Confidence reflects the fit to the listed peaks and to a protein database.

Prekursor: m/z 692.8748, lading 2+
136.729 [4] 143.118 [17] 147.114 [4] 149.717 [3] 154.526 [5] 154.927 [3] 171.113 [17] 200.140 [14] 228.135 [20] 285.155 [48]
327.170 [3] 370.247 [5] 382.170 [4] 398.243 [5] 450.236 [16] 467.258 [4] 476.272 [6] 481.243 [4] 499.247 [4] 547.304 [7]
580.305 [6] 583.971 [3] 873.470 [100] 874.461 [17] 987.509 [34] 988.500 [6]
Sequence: GLNLNPTQATVEK (confidence 99%)
Modifications: none; Formula: C59H101N17O21; Calculated monoisotopic mass: 1383.7358 Da; Explained intensity: 77%; Source protein: Myosin light chain alkali (G8XWV3); Residues: 39-51; Neutral mass: 1383.735 Da
Ion assignments:
| m/z | ion |
|---|---|
| 873.470 | y(8) |
| 285.155 | b(3) |
| 987.509 | y(9) |
| 228.135 | internal-LN |
| 143.118 | a(2) |
| 171.113 | b(2) |
| 200.140 | internal-LN-CO |
| 547.304 | y(5) |
| 476.272 | y(4) |
| 398.243 | b(4) |
| 370.247 | a(4) |
| 147.114 | y(1) |

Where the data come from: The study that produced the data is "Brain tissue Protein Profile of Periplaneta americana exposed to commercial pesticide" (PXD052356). Organism of origin: Periplaneta americana. Recorded for this sample: material: brain tissue; treatment: commercial pesticide (Laxman Rekha). The digest was prepared with trypsin. MS instrument: Q Exactive | fragmentation: HCD.